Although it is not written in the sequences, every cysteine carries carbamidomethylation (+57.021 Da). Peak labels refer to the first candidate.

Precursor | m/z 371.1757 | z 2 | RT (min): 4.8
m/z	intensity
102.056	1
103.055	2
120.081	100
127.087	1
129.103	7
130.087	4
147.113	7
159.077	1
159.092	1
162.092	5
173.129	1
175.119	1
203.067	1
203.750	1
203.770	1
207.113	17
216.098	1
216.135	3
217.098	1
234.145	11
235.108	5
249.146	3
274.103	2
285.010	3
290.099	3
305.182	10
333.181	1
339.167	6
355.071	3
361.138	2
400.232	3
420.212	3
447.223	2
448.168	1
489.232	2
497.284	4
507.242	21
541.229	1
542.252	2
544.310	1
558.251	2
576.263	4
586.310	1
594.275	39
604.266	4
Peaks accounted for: immonium F 120.081; y(6) 594.275; y(5) 507.242; a(2) 207.113; y(2) 234.145; y(3) 305.182; y(1)-18 129.103; y(1) 147.113; b(2) 235.108; y(6)-18 576.263; y(1)-17 130.087; y(4) 420.212; y(2)-18 216.135; int SSD 290.099; int SSDA 361.138; int SDA 274.103; y(5)-18 489.232; b(2)-18 217.098; int AS 159.077; int SD 203.067
Best candidate: FSSDASK 0.99
PTMs: none
Chemical formula: C31H48N8O13
Bond coverage: 6 of 6
Source protein: Filamin-C (FLNC, Q14315)
Location: 2631-2637
Species: Homo sapiens

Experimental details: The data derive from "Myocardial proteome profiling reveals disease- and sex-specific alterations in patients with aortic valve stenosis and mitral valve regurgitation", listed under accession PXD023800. This one is from Homo sapiens. Conditions of this sample: run type: pooled QC; method: Q Exactive HF-X, label-free data-dependent acquisition, unfractionated. Proteins were proteolysed with trypsin. The fragments were produced by HCD.